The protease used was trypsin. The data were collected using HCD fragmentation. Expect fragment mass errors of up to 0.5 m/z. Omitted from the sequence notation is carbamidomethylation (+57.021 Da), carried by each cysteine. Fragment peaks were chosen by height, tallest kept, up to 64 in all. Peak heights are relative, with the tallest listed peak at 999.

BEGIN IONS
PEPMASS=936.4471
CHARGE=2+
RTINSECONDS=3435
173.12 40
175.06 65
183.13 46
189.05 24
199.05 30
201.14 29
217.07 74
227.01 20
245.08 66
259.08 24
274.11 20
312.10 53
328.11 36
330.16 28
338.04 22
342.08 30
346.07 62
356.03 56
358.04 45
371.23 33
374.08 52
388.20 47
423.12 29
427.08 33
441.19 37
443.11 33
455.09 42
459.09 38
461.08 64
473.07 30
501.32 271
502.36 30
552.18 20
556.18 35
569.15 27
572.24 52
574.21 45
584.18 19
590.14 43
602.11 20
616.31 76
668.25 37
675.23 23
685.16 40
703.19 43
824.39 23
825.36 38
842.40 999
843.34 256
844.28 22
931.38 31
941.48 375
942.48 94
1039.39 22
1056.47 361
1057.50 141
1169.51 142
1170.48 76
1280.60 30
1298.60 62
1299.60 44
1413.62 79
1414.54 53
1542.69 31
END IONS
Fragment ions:
m/z 175.06: y1
m/z 274.11: y2
m/z 388.20: y3
m/z 501.32: y4
m/z 616.31: y5
m/z 842.40: y7
m/z 941.48: y8
m/z 1056.47: y9
m/z 1169.51: y10
m/z 1298.60: y11
m/z 1413.62: y12
m/z 1542.69: y13
m/z 201.14: b2
m/z 330.16: b3
m/z 459.09: b4
m/z 574.21: b5
m/z 703.19: b6
m/z 931.38: b8
m/z 371.23: y3-17
m/z 824.39: y7-18
m/z 825.36: y7-17
m/z 1039.39: y9-17
m/z 1280.60: y11-18
m/z 183.13: b2-18
m/z 312.10: b3-18
m/z 441.19: b4-18
m/z 556.18: b5-18
m/z 685.16: b6-18
m/z 173.12: a2
m/z 675.23: a6
m/z 502.36: y4 M+1
m/z 843.34: y7 M+1
m/z 942.48: y8 M+1
m/z 1057.50: y9 M+1
m/z 1170.48: y10 M+1
m/z 1299.60: y11 M+1
m/z 1414.54: y12 M+1
Candidate: ISEEDELDVPEDINVR [near certain]
PTMs: none | Molecular formula: C78H126N20O33 | Error: +0.0 ppm | Intensity explained: 79% | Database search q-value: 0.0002 | Measured neutral mass: 1870.880 Da | Stretches of unproven order: I1-S2, P10-E11